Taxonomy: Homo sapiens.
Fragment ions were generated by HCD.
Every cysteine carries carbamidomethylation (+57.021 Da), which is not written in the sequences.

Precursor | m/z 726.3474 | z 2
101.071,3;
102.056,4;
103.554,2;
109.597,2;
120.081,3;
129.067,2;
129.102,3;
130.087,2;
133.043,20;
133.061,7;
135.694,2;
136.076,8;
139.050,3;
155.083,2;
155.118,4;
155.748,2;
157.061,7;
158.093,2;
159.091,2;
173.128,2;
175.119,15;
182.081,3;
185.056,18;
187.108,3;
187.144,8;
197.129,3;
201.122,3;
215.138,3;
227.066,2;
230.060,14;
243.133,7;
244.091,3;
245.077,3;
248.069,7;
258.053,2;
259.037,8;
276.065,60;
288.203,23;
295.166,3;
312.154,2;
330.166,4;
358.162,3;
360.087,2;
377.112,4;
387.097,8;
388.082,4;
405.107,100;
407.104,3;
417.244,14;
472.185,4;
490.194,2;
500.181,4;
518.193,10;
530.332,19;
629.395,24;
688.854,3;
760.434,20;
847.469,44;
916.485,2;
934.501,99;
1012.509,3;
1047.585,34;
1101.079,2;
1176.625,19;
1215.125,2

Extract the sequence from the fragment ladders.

At charge 2+, a precursor m/z of 726.3474 gives a neutral mass of 1450.680 Da.

y series (read from the C-terminus; start 19.018, water plus a proton):
y1 175.119: +156.101 = R
y2 288.203: +113.084 = L/I
y3 417.244: +129.041 = E
y4 530.332: +113.088 = L/I
y5 629.395: +99.063 = V
y6 760.434: +131.039 = M
y7 847.469: +87.035 = S
y8 934.501: +87.032 = S
y9 1047.585: +113.084 = L/I
y10 1176.625: +129.040 = E
Between the last y ion and the whole peptide (MH+): 275.06 = a gap, perhaps C(+57.02) + D

Stepping through the b ions from the N-terminus, beginning from a proton (1.007):
b2 276.065: +275.058 = a gap, perhaps C(+57.02) + D
b3 405.107: +129.042 = E
b4 518.193: +113.086 = L/I

Combined: [275.058 Da]ELSSMVLELR. These steps give only the mass of each gap. Leu and Ile weigh the same, so both are written L.

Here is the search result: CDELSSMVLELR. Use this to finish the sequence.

- C[Carbamidomethyl]D: calculated 275.058, observed 275.058
Peptide mass: 1450.680 Da (calculated).

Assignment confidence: 0.99
Ion assignments:
102.056	imm E
133.043	a1
158.093	y1-NH3
173.128	internal LS-CO
175.119	y1
201.122	internal LS
215.138	internal EL-CO
227.066	internal DE-H2O
243.133	internal EL
245.077	internal DE
248.069	a2
258.053	b2-H2O
276.065	b2
288.203	y2
312.154	internal ELS-H2O
330.166	internal ELS
358.162	internal DEL
377.112	a3
387.097	b3-H2O
405.107	b3
417.244	y3
490.194	a4
500.181	b4-H2O
518.193	b4
530.332	y4
629.395	y5
760.434	y6
847.469	y7
916.485	y8-H2O
934.501	y8
1047.585	y9
1176.625	y10